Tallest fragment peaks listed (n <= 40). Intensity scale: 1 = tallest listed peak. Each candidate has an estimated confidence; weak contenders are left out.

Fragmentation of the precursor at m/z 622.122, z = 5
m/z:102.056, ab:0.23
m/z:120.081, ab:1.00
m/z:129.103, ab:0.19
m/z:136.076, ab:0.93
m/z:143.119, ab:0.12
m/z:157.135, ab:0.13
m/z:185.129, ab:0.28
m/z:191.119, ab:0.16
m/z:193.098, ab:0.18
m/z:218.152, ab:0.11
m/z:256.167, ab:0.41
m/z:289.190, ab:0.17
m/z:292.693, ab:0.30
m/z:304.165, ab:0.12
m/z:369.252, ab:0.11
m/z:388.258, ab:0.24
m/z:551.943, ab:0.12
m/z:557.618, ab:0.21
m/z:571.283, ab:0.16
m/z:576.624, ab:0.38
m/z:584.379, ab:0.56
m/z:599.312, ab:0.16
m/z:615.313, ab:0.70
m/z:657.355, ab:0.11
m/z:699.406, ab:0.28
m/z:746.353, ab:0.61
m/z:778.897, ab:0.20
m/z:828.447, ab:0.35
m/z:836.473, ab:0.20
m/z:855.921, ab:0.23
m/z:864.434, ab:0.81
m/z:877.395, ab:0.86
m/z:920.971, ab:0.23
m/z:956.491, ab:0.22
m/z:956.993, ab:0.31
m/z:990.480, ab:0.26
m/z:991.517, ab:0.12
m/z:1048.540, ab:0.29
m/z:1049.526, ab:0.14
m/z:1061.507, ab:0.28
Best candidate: NGVHDALKDHLIENNGIAFGYEDPVVAAK
Match probability: 99%
Mods: none
Calculated mass: 3105.5520 Da
Cleavages seen: 15 of 28
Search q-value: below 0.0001
Protein: Large ribosomal subunit protein uL10 (rplJ, A0A4P6HP54)
Precursor neutral mass: 3105.574 Da
Order not fixed by the main ion series: G2-I12, E13-N14, P24-V25, A28-K29
Peak annotations:
y2+ 218.15
y3+ 289.19
y4+ 388.26
y6+ 584.38
y6++ 292.69
y7+ 699.41
y8+ 828.45
y9+ 991.52
y10+ 1048.54
y28^5 599.31
b12++ 657.36
b14++ 778.90
b15+++ 557.62
b16++ 864.43
b16+++ 576.62
b17++ 920.97
b18++ 956.49
y1-H2O+ 129.10
b16-NH3++ 855.92
b20-H2O++ 1049.53
internal AL-CO 157.14
internal AL 185.13
imm. E 102.06
imm. F 120.08
imm. Y 136.08
b18++ isotope 956.99

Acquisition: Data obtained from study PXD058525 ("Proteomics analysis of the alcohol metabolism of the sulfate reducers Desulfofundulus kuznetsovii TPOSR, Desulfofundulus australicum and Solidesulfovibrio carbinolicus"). Experimental condition: material: cells; genotype: wild type; treatment: electron donor: methanol; dose: 20 mM; medium: sulfate basal medium with cobalt and vitamin B12; time: mid-exponential phase. Digestion protease: trypsin. Which instrument and fragmentation? Orbitrap Exploris 480 and HCD.